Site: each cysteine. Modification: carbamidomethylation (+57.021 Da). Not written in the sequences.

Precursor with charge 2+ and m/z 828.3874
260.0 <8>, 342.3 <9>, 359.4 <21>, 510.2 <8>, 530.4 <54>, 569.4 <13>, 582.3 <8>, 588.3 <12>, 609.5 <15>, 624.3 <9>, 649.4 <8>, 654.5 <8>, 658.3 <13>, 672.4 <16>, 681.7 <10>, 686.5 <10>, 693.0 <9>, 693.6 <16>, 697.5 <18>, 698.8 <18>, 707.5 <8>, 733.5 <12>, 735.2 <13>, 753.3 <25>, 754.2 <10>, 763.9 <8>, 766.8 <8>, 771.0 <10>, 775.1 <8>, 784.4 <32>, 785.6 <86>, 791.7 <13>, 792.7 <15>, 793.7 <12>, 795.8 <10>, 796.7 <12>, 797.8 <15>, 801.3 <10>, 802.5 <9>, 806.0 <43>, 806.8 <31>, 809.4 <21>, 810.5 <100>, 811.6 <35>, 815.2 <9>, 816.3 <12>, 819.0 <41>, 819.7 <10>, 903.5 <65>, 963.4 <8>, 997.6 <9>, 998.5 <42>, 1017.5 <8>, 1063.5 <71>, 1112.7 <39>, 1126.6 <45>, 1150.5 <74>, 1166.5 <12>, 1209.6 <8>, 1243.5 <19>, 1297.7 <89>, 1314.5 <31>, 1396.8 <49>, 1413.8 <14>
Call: CVVFSCPLYSFDR(+6) (prob. 0.99)
Mods: a heavy SILAC label on R13
Calculated mass: 1654.7579 Da
Precursor mass error: +1.4 ppm
Share of listed intensity explained: 40%
Cleavages seen: 7 of 12
Protein: Integrin alpha-7 (Itga7, Q61738)
Species: Mus musculus
What each peak is: y4 = 530.4, y5 = 693.6, y7 = 903.5, y8 = 1063.5, y9 = 1150.5, y10 = 1297.7, y10^2 = 649.4, y11 = 1396.8, b2 = 260.0, b3 = 359.4, b6 = 753.3, b8 = 963.4, b9 = 1126.6, b6-H2O = 735.2, precursor-H2O^2 = 819.0, b6 M+1 = 754.2

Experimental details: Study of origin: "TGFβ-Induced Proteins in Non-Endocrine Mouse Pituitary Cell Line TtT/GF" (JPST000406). The analysed material came from Mus musculus. Recorded for this sample: strain: TtT/GF; material: cultured cells; silac mix: vehicle (light) and TGFβ (heavy); fraction: fraction 8. Digestion enzyme: trypsin. The measurements were made on LTQ Orbitrap. Fragment m/z values are accurate only to about 0.5.